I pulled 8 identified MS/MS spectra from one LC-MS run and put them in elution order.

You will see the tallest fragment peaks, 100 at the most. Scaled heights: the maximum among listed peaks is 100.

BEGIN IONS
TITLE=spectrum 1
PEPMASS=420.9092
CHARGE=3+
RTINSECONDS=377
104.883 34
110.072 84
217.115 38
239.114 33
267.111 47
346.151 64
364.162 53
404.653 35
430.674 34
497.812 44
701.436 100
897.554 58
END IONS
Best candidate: HEPPVTSRPIK 90%
Bond coverage: 3 of 10; Taxon: Saccharomyces cerevisiae; Residues whose order the peaks leave open: H1-E2, P4-V5, T6-K11
Annotated peaks: 110.072: Imm-H, 239.114: a2, 267.111: b2, 346.151: b3-H2O, 364.162: b3, 497.812: y9++, 701.436: y6, 897.554: y8

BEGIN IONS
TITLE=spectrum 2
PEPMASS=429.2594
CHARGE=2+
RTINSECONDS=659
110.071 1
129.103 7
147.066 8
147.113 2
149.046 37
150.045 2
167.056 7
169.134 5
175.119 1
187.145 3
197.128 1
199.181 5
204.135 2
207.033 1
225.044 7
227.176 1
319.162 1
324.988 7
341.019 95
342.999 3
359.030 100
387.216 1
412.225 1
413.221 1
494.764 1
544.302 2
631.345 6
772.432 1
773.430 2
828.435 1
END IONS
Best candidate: LISGPTAAK 90%
Bond coverage: 3 of 8; Taxon: Saccharomyces cerevisiae; Residues whose order the peaks leave open: G4-A8
Annotated peaks: 129.103: y1-H2O, 147.113: y1, 199.181: a2, 227.176: b2, 544.302: y6, 631.345: y7

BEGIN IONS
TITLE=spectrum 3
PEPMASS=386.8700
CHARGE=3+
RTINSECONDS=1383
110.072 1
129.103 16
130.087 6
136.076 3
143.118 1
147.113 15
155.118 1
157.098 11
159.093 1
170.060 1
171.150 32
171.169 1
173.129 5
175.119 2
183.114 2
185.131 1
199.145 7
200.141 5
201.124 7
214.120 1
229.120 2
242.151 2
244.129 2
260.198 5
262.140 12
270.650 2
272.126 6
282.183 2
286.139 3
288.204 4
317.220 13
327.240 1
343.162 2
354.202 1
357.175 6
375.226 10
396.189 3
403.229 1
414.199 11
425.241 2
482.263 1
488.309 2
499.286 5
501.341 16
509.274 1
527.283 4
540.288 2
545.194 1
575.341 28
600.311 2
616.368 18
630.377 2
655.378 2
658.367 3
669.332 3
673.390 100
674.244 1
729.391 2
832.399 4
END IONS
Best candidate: VNIYEHDLR 90%
Bond coverage: 7 of 8; Taxon: Saccharomyces cerevisiae; Residues whose order the peaks leave open: V1-N2
Annotated peaks: 110.072: Imm-H, 136.076: Imm-Y, 175.119: y1, 214.120: b2, 270.650: y4++, 288.204: y2, 403.229: y3, 540.288: y4, 669.332: y5, 832.399: y6

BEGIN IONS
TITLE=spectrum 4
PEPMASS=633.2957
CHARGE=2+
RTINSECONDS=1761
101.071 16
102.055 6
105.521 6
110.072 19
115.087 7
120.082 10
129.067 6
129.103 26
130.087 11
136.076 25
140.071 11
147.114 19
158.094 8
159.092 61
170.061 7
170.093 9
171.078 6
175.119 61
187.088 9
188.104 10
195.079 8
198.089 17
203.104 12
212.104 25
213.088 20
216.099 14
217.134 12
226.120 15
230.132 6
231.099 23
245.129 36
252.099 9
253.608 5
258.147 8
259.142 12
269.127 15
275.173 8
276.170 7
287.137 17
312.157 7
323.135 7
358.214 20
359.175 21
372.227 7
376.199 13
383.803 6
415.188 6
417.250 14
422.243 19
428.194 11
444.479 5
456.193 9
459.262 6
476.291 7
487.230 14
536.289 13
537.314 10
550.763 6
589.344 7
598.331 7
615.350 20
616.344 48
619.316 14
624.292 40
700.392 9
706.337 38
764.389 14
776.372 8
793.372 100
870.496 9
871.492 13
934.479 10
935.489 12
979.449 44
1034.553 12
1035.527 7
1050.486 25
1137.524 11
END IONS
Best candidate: QSAWSSSDLER 99%
Bond coverage: 8 of 10; Taxon: Saccharomyces cerevisiae; Residues whose order the peaks leave open: S7-D8, L9-E10
Annotated peaks: 101.071: a1, 102.055: Imm-E, 158.094: y1-NH3, 159.092: Imm-W, 175.119: y1, 188.104: a2, 198.089: b2-H2O, 216.099: b2, 259.142: a3, 269.127: b3-H2O, 287.137: b3, 417.250: y3, 456.193: b4-NH3, 619.316: y5, 624.292: prec-H2O++, 706.337: y6, 793.372: y7, 979.449: y8, 1050.486: y9, 1137.524: y10

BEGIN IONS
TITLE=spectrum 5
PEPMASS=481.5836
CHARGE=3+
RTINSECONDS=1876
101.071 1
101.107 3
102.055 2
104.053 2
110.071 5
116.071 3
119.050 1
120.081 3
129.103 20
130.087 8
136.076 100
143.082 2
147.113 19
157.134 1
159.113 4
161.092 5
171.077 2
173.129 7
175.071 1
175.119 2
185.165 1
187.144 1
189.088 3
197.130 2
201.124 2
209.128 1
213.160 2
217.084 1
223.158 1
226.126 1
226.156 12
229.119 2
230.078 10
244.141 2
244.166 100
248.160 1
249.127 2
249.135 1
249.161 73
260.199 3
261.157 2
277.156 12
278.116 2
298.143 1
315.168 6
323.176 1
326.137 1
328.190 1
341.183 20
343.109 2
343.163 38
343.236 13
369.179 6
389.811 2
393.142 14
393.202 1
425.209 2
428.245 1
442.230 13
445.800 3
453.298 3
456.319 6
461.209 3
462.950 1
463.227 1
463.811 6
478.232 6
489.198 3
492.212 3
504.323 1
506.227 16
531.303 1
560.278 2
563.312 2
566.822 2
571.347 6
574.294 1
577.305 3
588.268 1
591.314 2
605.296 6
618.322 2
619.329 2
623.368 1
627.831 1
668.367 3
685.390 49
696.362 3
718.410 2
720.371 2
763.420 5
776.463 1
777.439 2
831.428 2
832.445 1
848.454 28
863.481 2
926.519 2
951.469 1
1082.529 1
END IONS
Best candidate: TSEAQAHVDIMLK 90%
Bond coverage: 8 of 12; Taxon: Saccharomyces cerevisiae; Residues whose order the peaks leave open: T1-S2, A4-Q5, V8-D9, I10-M11
Annotated peaks: 101.071: Imm-Q, 101.107: Imm-K, 102.055: Imm-E, 104.053: Imm-M, 110.071: Imm-H, 129.103: y1-H2O, 130.087: y1-NH3, 147.113: y1, 161.092: a2, 171.077: b2-H2O, 189.088: b2, 260.199: y2, 428.245: y7++, 461.209: b9-H2O++, 504.323: y4, 563.312: y10++, 588.268: b6, 619.329: y11-NH3++, 627.831: y11++, 718.410: y6, 926.519: y8

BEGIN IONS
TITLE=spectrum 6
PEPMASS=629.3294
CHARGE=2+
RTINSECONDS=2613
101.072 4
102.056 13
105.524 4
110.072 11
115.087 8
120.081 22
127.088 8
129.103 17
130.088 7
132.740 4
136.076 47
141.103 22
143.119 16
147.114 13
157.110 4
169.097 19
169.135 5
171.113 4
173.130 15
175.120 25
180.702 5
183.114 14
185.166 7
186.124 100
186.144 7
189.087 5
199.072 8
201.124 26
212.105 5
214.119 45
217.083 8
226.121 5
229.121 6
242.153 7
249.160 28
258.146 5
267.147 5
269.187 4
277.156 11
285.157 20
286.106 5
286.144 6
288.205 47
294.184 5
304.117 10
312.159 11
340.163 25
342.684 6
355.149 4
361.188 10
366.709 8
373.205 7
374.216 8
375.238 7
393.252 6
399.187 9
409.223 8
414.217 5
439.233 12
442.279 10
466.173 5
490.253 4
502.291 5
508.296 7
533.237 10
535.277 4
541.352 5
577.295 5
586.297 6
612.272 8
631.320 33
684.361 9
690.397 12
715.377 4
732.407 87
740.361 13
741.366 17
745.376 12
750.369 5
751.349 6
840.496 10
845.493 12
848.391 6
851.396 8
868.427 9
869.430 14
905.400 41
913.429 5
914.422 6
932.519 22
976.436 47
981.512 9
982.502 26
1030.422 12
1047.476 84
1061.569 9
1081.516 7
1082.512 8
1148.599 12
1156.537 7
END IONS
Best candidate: YIIQYSDISR 90%
Bond coverage: 7 of 9; Taxon: Saccharomyces cerevisiae; Residues whose order the peaks leave open: Y1-I2, I8-S9
Annotated peaks: 101.072: Imm-Q, 136.076: Imm-Y, 157.110: y1-H2O, 175.120: y1, 249.160: a2, 277.156: b2, 375.238: y3, 490.253: y4, 577.295: y5, 740.361: y6, 851.396: y7-NH3, 868.427: y7, 981.512: y8

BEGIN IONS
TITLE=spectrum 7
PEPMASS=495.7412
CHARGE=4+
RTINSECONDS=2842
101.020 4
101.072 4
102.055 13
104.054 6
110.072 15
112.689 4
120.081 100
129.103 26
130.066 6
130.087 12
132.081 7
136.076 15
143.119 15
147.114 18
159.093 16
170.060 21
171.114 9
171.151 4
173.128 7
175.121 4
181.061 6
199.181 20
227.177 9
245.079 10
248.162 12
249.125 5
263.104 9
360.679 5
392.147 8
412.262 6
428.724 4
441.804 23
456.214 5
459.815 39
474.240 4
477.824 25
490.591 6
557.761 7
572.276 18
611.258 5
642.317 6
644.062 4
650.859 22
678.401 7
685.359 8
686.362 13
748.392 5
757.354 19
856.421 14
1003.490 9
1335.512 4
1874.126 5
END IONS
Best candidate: ILNSSAFDEFVDDDHKK 90%
Bond coverage: 6 of 16; Taxon: Saccharomyces cerevisiae; Residues whose order the peaks leave open: N3-E9, D13-K16
Annotated peaks: 102.055: Imm-E, 110.072: Imm-H, 120.081: Imm-F, 129.103: y1-H2O, 130.087: y1-NH3, 147.114: y1, 199.181: a2, 227.177: b2, 392.147: int. FDE, 557.761: y9-H2O++, 642.317: y5, 757.354: y6, 856.421: y7, 1003.490: y8

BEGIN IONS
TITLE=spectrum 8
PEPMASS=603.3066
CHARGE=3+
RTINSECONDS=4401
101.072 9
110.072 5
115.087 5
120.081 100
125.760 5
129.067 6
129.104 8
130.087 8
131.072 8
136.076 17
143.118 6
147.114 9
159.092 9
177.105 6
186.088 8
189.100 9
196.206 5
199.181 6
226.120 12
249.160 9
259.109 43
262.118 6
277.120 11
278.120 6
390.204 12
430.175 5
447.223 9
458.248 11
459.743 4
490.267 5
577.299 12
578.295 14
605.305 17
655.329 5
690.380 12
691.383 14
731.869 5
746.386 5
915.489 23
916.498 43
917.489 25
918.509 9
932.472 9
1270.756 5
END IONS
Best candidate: [Acetyl]-SFLGFGGGQPQLSSQQK 99%
Bond coverage: 8 of 16; Taxon: Saccharomyces cerevisiae; Residues whose order the peaks leave open: S1-F2, F5-Q9, P10-Q11, S14-Q16
Annotated peaks: 101.072: Imm-Q, 120.081: Imm-F, 129.104: y1-H2O, 130.087: y1-NH3, 147.114: y1, 186.088: int. GQ, 226.120: int. QP, 259.109: b2-H2O, 262.118: int. GFG, 277.120: b2, 390.204: b3, 447.223: b4, 458.248: y8++, 490.267: y4, 577.299: y5, 690.380: y6, 915.489: y8

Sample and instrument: The sample material stems from Saccharomyces cerevisiae. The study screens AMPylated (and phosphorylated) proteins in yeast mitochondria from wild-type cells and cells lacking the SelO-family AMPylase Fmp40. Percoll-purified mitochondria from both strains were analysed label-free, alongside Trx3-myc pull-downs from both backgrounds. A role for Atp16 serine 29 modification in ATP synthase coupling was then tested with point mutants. Recorded for this sample: material: mitochondria; genotype: wild type; method: Orbitrap Exploris 480, DDA positive mode. Digest: trypsin. The spectra were recorded with HCD fragmentation.